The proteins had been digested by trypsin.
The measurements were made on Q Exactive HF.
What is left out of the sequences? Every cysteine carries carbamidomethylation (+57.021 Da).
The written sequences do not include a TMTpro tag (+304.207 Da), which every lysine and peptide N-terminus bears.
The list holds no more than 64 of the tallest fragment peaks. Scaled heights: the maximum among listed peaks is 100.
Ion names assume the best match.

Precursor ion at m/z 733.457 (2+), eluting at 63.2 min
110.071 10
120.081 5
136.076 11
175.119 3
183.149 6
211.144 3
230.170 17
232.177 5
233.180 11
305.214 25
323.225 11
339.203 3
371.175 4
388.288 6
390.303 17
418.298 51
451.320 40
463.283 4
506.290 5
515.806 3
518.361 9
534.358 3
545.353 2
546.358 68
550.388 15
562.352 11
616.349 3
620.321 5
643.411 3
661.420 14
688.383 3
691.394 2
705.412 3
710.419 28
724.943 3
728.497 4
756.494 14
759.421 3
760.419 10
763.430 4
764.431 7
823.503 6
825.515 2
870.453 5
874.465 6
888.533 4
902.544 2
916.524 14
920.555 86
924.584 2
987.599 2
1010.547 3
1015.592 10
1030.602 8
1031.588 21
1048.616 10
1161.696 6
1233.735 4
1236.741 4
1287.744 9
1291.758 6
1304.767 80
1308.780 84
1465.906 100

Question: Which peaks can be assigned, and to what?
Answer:
y_1 +K	451.320
y_2 +V	550.388
y_3 +C	710.419
y_4 +L	823.503
y_5 +P	920.555
y_6 +Q	1048.616
b_1 +L	418.298
b_2 +Q	546.358
b_3 +P	643.411
b_4 +L	756.494
b_5 +C	916.524
b_6 +V	1015.592
y_6-NH3	1031.588
a_1	390.303
a_2	518.361
a_4	728.497
a_5	888.533
a_6	987.599
p-NH3 2+	724.943
p	1465.906
internal-PL-CO	183.149
internal-PL	211.144
internal-QPL	339.203
internal-PLC	371.175
tag ion	305.214

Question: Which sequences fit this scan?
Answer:
* LQPLCVK: high

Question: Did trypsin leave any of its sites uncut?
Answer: No missed cleavages.